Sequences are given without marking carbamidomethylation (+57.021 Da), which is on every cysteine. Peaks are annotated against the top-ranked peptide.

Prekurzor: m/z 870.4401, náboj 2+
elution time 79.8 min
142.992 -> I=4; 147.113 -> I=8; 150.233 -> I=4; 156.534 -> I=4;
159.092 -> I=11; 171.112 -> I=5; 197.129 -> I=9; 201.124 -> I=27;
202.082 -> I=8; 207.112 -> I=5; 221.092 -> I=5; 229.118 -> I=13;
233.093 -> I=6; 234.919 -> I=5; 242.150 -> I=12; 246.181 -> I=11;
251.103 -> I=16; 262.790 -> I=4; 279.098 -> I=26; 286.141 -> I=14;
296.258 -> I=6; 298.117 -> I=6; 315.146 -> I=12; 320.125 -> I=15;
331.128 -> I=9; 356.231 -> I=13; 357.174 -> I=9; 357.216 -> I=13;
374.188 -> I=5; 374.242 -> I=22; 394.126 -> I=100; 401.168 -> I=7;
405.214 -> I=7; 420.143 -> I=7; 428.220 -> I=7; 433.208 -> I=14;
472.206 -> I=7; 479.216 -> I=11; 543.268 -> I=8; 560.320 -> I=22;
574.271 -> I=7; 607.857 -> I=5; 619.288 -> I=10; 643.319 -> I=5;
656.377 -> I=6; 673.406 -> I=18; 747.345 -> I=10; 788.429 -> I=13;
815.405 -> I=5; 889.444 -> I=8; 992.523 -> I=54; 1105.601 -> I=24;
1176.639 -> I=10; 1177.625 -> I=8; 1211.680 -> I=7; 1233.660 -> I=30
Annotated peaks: 147.113 [y1]; 246.181 [y2]; 374.242 [y3]; 560.320 [y4]; 673.406 [y5]; 788.429 [y6]; 992.523 [y8]; 1105.601 [y9]; 1176.639 [y10]; 1233.660 [y11]; 279.098 [b2]; 394.126 [b3]; 356.231 [y3-H2O]; 357.216 [y3-NH3]; 656.377 [y5-NH3]; 251.103 [a2]; 171.112 [internal-IG]; 201.124 [internal-DI-CO]; 229.118 [internal-DI]; 242.150 [internal-IGA]; 286.141 [internal-DIG]; 315.146 [internal-WQ]; 320.125 [internal-GFD]; 401.168 [internal-DDIG]; 433.208 [internal-LGFD]; 159.092 [W immonium]
Match: YDDIGALGFDLWQVK
Conf.: 0.99
Other contenders: none in contention
Modified residues: none; Chemical formula: C82H118N18O24; Theoretical neutral mass: 1738.8566 Da; Share of listed intensity explained: 72%; Backbone bonds with an ion: 12 of 14; Neutral mass: 1738.866 Da; Residues the ladder does not order: Y1-D2, G8-F9

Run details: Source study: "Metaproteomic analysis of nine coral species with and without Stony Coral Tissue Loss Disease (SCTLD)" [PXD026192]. The protein sample was treated with trypsin for digestion. These spectra were measured on Orbitrap Fusion Lumos.